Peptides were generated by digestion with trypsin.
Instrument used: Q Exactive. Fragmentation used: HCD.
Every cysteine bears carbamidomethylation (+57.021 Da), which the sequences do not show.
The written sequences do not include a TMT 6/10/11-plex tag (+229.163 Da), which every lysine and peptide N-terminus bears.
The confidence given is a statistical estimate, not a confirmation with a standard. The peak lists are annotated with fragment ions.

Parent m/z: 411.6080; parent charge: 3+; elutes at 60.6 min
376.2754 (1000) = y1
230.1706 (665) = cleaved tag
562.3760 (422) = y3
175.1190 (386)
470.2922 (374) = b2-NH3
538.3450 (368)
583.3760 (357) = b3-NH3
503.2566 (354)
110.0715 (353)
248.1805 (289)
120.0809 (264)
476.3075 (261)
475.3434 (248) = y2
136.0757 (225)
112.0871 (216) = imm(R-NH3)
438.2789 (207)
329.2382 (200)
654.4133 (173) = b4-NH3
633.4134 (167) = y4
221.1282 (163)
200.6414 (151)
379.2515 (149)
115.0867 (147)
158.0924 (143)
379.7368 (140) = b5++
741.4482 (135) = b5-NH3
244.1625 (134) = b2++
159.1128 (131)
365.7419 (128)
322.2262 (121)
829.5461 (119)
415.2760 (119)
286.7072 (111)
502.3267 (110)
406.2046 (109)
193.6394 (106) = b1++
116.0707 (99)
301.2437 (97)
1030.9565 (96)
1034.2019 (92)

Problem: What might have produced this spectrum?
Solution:
#1 RTLASVK (0.99)

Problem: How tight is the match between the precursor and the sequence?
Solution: Against the calculated m/z of 411.6079, the error is +0.3 ppm.

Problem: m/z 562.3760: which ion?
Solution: m/z 562.3760 represents y3, namely the last 3 residues (SVK), charge 1+.

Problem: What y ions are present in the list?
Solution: y1, y2, y3 and y4.

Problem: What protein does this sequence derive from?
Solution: Coatomer subunit alpha (Copa, Q8CIE6), residues 481 to 487.